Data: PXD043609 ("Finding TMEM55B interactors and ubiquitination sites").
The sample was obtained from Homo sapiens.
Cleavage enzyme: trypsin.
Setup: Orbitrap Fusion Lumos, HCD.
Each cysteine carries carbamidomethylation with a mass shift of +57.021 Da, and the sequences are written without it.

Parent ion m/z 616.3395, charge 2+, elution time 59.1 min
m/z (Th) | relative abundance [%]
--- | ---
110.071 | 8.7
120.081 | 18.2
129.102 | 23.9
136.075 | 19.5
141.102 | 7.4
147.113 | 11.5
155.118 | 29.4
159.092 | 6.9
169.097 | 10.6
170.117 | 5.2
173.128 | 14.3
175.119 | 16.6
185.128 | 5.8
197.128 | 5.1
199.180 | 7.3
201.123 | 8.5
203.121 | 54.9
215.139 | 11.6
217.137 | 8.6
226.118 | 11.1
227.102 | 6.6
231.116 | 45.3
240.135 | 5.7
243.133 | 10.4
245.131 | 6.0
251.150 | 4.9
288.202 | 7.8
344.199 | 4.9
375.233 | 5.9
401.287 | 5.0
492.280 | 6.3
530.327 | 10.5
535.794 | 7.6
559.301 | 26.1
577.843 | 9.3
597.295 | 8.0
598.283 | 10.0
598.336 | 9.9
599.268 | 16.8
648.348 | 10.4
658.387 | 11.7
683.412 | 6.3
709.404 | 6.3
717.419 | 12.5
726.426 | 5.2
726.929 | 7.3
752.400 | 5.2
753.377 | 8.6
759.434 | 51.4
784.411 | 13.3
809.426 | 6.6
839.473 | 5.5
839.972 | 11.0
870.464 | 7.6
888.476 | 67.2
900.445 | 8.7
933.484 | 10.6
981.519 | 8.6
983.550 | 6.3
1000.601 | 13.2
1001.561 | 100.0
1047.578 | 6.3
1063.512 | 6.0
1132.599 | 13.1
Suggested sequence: VMLETQELLR
Reliability: 0.99
Could also be: none
Mods: none; Calculated mass: 1230.6642 Da; Precursor error: +0.2 ppm; Source protein: Partitioning defective 3 homolog (PARD3, Q8TEW0); Residues: 1279-1288; Species: Homo sapiens; Measured neutral mass: 1230.664 Da; Residues whose order the peaks leave open: none
Peak identities:
175.119 y1
203.121 a2
215.139 LE-CO internal
217.137 ML-CO internal
231.116 b2
243.133 LE internal
245.131 ML internal
288.202 y2
344.199 b3
401.287 y3
492.280 y8-H2O 2+
530.327 y4
658.387 y5
759.434 y6
870.464 y7-H2O
888.476 y7
983.550 y8-H2O
1001.561 y8
1132.599 y9